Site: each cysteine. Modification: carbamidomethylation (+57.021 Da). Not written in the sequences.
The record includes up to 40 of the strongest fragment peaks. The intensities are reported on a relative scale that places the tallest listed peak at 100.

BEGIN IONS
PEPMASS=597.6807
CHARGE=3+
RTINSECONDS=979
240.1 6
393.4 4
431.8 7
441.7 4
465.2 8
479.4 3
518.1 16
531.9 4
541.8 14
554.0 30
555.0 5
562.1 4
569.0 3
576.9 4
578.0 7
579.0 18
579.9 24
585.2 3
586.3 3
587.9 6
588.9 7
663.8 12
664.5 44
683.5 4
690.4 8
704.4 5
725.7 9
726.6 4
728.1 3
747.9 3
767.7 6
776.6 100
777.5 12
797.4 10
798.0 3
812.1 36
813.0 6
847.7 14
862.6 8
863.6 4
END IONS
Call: PAAPQPAAPKPAAPKPGPK
Confidence: 99%
Theoretical neutral mass: 1790.0203 Da
Mass error: -0.0 ppm
Matched intensity: 54%
Cleavages seen: 8 of 18
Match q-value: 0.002
From protein: Uncharacterized protein (CHLRE_06g285401v5, A0A2K3DPX1)
Protein positions: 159-177
Measured neutral mass: 1790.020 Da
Order not shown by the fragments: P6-A7, P9-K10, P11-K19
Marked peaks: 862.6 [y9], 431.8 [y9(2+)], 579.9 [y12(2+)], 663.8 [y14(2+)], 728.1 [y15(2+)], 776.6 [y16(2+)], 518.1 [y16(3+)], 812.1 [y17(2+)], 541.8 [y17(3+)], 847.7 [y18(2+)], 240.1 [b3], 704.4 [b8], 465.2 [b5 or b10(2+)], 863.6 [y9+i]

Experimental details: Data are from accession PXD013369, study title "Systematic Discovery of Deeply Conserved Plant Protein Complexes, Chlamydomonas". Species sampled: Chlamydomonas reinhardtii. The sample: run type: fraction series; material: whole cells; fraction: 50. Digestion: trypsin. Fragmentation = CID. Fragment m/z values are accurate only to about 0.5.